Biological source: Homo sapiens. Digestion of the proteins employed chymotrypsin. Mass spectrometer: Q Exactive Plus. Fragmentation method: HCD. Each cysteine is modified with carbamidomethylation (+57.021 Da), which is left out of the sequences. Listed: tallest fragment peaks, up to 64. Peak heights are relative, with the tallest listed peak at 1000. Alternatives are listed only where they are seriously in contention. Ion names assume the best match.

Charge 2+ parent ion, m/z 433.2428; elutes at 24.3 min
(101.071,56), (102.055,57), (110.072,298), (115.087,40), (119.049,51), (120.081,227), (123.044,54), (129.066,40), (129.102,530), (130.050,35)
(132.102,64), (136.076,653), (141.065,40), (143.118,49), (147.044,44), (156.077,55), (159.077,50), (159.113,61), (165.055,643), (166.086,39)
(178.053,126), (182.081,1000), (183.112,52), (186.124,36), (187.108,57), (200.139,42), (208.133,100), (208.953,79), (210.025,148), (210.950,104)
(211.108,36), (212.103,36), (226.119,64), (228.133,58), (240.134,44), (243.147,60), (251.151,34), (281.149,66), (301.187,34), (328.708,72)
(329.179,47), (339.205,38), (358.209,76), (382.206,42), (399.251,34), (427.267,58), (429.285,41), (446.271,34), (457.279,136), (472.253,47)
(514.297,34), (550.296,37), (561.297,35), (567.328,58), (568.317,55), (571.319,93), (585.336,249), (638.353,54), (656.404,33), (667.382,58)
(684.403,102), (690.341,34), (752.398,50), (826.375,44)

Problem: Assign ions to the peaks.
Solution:
  136.076 Imm-Y
  182.081 y1
  200.139 a2
  211.108 b2-17
  228.133 b2
  281.149 y2
  329.179 int(ASAV)
  339.205 b3-17
  358.209 int(KASA)
  427.267 b4
  514.297 b5
  567.328 b6-18
  568.317 b6-17
  585.336 b6
  638.353 y6
  656.404 a7
  667.382 b7-17
  684.403 b7
  752.398 y7

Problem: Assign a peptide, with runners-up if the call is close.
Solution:
1. LNKASAVY: 0.99

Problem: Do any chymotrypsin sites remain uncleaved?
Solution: After L1; 1 in total.

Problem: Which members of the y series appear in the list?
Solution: y1, y2, y6 and y7.

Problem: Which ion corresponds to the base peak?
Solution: The annotation at m/z 182.081 is y1, which stands for the last residue (Y), charge 1+.

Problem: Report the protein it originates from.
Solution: Lysophospholipase-like protein 1 (LYPLAL1, Q5VWZ2), residues 151 to 158.